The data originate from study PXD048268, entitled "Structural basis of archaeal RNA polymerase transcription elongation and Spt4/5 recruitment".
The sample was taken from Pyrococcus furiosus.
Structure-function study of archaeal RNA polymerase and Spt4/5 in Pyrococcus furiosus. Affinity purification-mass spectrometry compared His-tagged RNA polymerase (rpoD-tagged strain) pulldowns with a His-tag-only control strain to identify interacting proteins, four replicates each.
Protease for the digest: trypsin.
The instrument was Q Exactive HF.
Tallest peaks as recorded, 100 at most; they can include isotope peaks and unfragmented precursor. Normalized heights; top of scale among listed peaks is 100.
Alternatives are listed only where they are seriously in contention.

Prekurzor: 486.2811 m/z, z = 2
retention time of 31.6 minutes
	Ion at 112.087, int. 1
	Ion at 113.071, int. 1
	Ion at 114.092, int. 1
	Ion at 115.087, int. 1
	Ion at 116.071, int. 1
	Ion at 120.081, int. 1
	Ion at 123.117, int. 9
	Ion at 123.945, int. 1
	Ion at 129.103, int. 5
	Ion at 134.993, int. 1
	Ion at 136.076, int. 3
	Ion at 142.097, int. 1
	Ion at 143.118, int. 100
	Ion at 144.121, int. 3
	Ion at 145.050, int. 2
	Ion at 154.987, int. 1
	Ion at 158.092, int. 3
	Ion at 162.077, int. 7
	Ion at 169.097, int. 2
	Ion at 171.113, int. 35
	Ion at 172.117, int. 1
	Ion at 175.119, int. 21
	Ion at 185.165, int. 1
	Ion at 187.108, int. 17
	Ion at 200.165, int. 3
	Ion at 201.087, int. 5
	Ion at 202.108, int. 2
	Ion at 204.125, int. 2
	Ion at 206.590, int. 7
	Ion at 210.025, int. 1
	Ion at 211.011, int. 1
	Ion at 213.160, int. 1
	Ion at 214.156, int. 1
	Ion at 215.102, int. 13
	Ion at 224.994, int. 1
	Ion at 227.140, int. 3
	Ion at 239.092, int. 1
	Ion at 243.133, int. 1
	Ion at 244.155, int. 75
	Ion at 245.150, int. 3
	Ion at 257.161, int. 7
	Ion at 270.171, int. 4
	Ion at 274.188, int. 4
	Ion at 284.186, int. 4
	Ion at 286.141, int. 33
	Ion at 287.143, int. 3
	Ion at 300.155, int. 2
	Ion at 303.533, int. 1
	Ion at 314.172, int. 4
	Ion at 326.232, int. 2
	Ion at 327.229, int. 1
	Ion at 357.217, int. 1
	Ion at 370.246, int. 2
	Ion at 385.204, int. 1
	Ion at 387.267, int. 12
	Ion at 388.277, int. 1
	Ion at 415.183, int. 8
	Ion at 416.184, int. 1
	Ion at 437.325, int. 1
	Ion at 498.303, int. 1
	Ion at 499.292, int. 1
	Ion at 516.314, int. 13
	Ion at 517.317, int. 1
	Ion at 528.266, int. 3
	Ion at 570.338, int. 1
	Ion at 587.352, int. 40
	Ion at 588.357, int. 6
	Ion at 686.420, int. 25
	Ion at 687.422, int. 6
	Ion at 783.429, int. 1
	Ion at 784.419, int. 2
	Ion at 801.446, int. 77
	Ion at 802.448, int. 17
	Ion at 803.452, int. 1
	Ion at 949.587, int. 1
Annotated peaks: 175.119 -> y1, 274.188 -> y2, 387.267 -> y3, 516.314 -> y4, 587.352 -> y5, 686.420 -> y6, 801.446 -> y7, 171.113 -> b2, 286.141 -> b3, 385.204 -> b4, 158.092 -> y1-NH3, 257.161 -> y2-NH3, 370.246 -> y3-NH3, 498.303 -> y4-H2O, 499.292 -> y4-NH3, 783.429 -> y7-H2O, 784.419 -> y7-NH3, 143.118 -> a2, 185.165 -> IV-CO internal, 187.108 -> VD-CO internal, 201.087 -> AE internal, 213.160 -> IV internal, 215.102 -> VD internal, 243.133 -> EI internal, 300.155 -> VAE internal, 314.172 -> VDV internal, 415.183 -> DVAE internal, 112.087 -> imm. R-NH3, 144.121 -> a2 13C, 172.117 -> b2 13C, 287.143 -> b3 13C, 416.184 -> DVAE internal 13C, 517.317 -> y4 13C, 588.357 -> y5 13C, 687.422 -> y6 13C, 802.448 -> y7 13C, 803.452 -> y7 13C2
Match: AVDVAEIVR
Probability correct: 99%
Formula: C42H74N12O14 | Calculated monoisotopic mass: 970.5447 Da | Backbone bonds with an ion: 7 of 8 | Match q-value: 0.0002 | Protein: DNA/RNA-binding protein Alba (albA, Q8TZV1) | Taxon: Pyrococcus furiosus | Measured neutral mass: 970.548 Da | Order not shown by the fragments: A1-V2